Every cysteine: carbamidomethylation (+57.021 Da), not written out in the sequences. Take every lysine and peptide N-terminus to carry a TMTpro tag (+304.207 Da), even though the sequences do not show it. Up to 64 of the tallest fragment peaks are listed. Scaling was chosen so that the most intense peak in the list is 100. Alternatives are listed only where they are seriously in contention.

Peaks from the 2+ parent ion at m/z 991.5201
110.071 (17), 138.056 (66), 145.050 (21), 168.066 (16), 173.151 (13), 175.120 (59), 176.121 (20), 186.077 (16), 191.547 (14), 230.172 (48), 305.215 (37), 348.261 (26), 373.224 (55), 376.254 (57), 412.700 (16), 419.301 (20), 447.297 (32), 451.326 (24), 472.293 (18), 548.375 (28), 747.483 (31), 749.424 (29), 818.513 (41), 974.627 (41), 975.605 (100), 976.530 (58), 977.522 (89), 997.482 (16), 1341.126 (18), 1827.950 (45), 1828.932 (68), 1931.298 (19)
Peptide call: AASQSAADYNQVVPTR 0.90
Formula: C78[13C]7H137N23[15N]2O29 | Intensity explained: 34% | Cleavages seen: 7 of 15 | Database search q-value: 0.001 | Species: Mus musculus
Peak identities: 175.12 = y1, 373.22 = y3, 472.29 = y4, 976.53 = y8, 376.25 = b1, 447.30 = b2, 749.42 = b5, 348.26 = a1, 419.30 = a2, 305.22 = cleaved tag

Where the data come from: Material from Mus musculus was analysed. Sample details: material: medial prefrontal cortex. For digestion, trypsin was used. Instrument for these spectra: Orbitrap Fusion Lumos.